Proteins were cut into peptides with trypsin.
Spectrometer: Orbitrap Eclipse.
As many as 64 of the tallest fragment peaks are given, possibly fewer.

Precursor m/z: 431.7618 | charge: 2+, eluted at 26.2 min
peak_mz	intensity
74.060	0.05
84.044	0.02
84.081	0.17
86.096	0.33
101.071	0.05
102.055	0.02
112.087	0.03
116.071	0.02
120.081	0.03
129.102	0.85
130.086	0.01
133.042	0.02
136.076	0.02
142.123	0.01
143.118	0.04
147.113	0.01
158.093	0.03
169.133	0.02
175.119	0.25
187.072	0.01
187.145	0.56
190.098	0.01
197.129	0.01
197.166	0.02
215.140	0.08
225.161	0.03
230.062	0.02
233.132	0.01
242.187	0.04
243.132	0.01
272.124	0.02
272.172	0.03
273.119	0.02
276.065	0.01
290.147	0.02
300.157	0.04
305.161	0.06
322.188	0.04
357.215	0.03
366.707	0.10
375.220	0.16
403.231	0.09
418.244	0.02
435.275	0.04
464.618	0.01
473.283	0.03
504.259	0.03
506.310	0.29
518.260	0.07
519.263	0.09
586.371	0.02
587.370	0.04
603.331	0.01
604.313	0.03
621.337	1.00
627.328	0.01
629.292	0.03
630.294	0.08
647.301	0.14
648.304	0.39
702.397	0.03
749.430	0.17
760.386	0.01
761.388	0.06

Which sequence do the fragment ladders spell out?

For the precursor at m/z 431.7618 in charge state 2+, the neutral mass is 861.509 Da.

y series, read from the C-terminus, beginning at water plus a proton (19.018):
y1 175.119: +156.101 = R
y2 322.188: +147.069 = F
y3 435.275: +113.087 = L/I
y4 506.310: +71.035 = A
y5 621.337: +115.027 = D
y6 749.430: +128.093 = K
Step from the final y ion to the whole peptide (MH+): 113.09 = L/I

Stepping through the b ions from the N-terminus, beginning from a proton (1.007):
b2 242.187: +241.180 = a gap that could be K + L/I
b3 357.215: +115.028 = D

The spectrum matches LKDALFR, whose calculated mass is 861.507 Da. The ladders do not distinguish L from I.

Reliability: 0.99
Assignments: 175.119 (y1 +R), 322.188 (y2 +F), 435.275 (y3 +L), 506.310 (y4 +A), 621.337 (y5 +D), 749.430 (y6 +K), 375.220 (y6++), 242.187 (b2 +LK), 357.215 (b3 +D), 158.093 (y1-NH3), 305.161 (y2-NH3), 418.244 (y3-NH3), 603.331 (y5-H2O), 604.313 (y5-NH3), 366.707 (y6-NH3++), 225.161 (b2-NH3), 187.072 (internal DA), 300.157 (internal DAL), 84.081 (Imm-K-NH3), 86.096 (Imm-L/I), 112.087 (Imm-R-NH3), 120.081 (Imm-F)
Probably co-isolated: TLEDLDR, charge 2, m/z 431.22; its peaks: 215.140 (b2), 290.147 (y2), 403.231 (y3), 518.260 (y4), 647.301 (y5), 760.386 (y6)